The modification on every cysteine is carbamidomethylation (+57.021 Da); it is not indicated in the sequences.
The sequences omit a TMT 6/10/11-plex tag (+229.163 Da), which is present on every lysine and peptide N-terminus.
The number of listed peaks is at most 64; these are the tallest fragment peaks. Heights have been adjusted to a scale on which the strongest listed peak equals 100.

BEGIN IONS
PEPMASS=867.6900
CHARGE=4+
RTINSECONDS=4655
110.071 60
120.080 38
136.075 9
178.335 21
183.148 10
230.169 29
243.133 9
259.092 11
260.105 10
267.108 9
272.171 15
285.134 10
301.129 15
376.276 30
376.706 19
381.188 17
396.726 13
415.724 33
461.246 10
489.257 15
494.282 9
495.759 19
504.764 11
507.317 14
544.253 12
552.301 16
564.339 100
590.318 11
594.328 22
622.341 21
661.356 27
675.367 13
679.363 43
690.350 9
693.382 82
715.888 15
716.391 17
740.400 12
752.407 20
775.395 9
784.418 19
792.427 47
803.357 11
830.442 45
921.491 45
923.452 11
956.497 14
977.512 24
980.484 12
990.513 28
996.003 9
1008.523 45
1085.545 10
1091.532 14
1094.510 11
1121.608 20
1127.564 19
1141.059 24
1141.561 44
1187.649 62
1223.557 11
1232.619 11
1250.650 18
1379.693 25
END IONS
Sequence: TYQGLESLEEVCVYHSGVPIFHEGMK (0.99)
Mods: only the fixed ones
Formula: C150[13C]8H241N35[15N]2O46S2
Calculated monoisotopic mass: 3466.7307 Da
Precursor error: +0.1 ppm
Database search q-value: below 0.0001
Protein: Cysteine and histidine-rich domain-containing protein 1 (CHORDC1, Q9UHD1)
Position in protein: 165-190
Protein's organism: Homo sapiens
Measured neutral mass: 3466.731 Da
Order taken from the database: T1-Y2, L5-E6, V11-Y14, S16-G17, P19-I20
Fragment ions: immonium H at 110.07; immonium F at 120.08; immonium Y at 136.08; cleaved tag at 230.17; int(LE) at 243.13; int(EE) at 259.09; int(VC) at 260.11; int(HE) at 267.11; int(FH) at 285.13; int(YH) at 301.13; y1 at 376.28; int(HSGV) at 381.19; y5++ at 415.72; y6++ at 489.26; b2 at 494.28; y2 at 507.32; y3 at 564.34; y8++ at 594.33; b3 at 622.34; b4-H2O at 661.36; y4-H2O at 675.37; b4 at 679.36; y4 at 693.38; y11++ at 715.89; y11++ isotope at 716.39; y12++ at 784.42; y5 at 830.44; b6 at 921.49; y6 at 977.51; b7-H2O at 990.51; b7 at 1008.52; b17++ at 1091.53; b8 at 1121.61; b18++ at 1141.06; b18++ isotope at 1141.56; y8 at 1187.65; b9 at 1250.65; b10 at 1379.69

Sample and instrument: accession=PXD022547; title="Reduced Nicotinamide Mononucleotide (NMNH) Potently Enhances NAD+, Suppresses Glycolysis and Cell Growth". Species of origin: Homo sapiens. Experimental condition: material: cultured cells. The proteins underwent trypsin digestion. Mass spectrometer Orbitrap Fusion Lumos, fragmentation HCD.